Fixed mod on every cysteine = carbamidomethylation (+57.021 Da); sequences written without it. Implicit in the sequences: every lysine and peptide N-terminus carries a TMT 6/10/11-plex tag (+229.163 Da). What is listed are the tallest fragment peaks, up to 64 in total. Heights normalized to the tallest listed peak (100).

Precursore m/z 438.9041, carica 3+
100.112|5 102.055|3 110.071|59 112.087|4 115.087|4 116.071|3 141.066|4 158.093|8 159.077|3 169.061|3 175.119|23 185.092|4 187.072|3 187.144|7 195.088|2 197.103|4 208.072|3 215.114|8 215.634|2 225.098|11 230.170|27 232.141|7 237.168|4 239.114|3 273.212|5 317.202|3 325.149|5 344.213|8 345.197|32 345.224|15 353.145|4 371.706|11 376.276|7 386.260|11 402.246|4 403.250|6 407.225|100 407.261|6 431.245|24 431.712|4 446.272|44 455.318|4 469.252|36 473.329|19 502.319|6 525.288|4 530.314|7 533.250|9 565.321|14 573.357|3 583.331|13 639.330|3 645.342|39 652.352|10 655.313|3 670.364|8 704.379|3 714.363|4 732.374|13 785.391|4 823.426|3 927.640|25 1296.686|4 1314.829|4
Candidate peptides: {"NSVN[Deamidated]SHTIGR": "very strong, 99%"}
Modified residues: deamidation on N4 | Chemical formula: C51[13C]4H92N17[15N]O19 | Mass error: +1.1 ppm | Intensity explained: 51% | Bond coverage: 9 of 9 | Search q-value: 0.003 | Organism: Homo sapiens | Measured neutral mass: 1313.690 Da
Peak identities:
m/z 110.07: immonium H
m/z 112.09: immonium R-NH3
m/z 158.09: y1-NH3
m/z 175.12: y1
m/z 197.10: int SH-CO
m/z 215.11: y2-NH3
m/z 225.10: int SH
m/z 230.17: whole tag
m/z 232.14: y2
m/z 239.11: int HT
m/z 344.21: b1
m/z 345.22: y3
m/z 403.25: a2
m/z 431.25: b2
m/z 446.27: y4
m/z 502.32: a3
m/z 530.31: b3
m/z 565.32: y5-H2O
m/z 583.33: y5
m/z 645.34: b4
m/z 652.35: y6-H2O
m/z 670.36: y6
m/z 704.38: a5
m/z 714.36: b5-H2O
m/z 732.37: b5
m/z 785.39: y7

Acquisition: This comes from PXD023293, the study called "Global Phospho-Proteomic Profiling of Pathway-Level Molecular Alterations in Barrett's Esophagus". This one is from Homo sapiens. Protease for the digest: trypsin. MS used: Q Exactive HF-X. Fragment m/z values are singly charged equivalents where a charge could be assigned, and as recorded otherwise.